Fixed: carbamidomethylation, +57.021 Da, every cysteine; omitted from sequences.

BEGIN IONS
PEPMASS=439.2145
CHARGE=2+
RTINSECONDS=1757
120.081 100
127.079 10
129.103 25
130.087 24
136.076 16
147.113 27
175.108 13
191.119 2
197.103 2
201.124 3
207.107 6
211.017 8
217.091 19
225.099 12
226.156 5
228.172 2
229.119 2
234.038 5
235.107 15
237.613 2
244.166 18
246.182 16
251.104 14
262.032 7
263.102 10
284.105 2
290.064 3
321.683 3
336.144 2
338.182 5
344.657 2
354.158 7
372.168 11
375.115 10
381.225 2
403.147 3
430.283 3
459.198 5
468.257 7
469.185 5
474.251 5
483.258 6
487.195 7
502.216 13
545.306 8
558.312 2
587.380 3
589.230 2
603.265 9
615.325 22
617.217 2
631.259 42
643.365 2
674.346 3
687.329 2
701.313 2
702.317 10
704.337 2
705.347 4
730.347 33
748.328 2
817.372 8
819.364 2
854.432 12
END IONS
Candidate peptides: {"FDFSHPK": "very strong"}
Modifications: none
Molecular formula: C42H56N10O11
Theoretical neutral mass: 876.4130 Da
Error: +1.6 ppm
Intensity explained: 52%
Backbone bonds with an ion: 6 of 6
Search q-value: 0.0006
Source protein: Alanine--tRNA ligase (alaS, Q57CU0)
Protein positions: 596-602
Species: Brucella abortus
Measured neutral mass: 876.414 Da
Order taken from the database: none
Explained peaks: 120.081 is F immonium, 129.103 is y1-H2O, 130.087 is y1-NH3, 147.113 is y1, 197.103 is int SH-CO, 225.099 is int SH, 226.156 is y2-H2O, 235.107 is a2, 244.166 is y2, 263.102 is b2, 354.158 is int FSH-H2O, 372.168 is int FSH, 381.225 is y3, 468.257 is y4, 487.195 is int DFSH, 615.325 is y5, 730.347 is y6

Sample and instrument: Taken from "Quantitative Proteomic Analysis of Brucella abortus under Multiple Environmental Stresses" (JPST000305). Origin (species): Brucella abortus. Cells were washed, sonicated in lysis buffer, then proteins were reduced, alkylated and trypsin-digested in solution. Nano-LC C18, 195 min gradient, Q Exactive HF, data-dependent top-15 HCD, label-free quantification with Proteome Discoverer/SEQUEST. Digested with trypsin.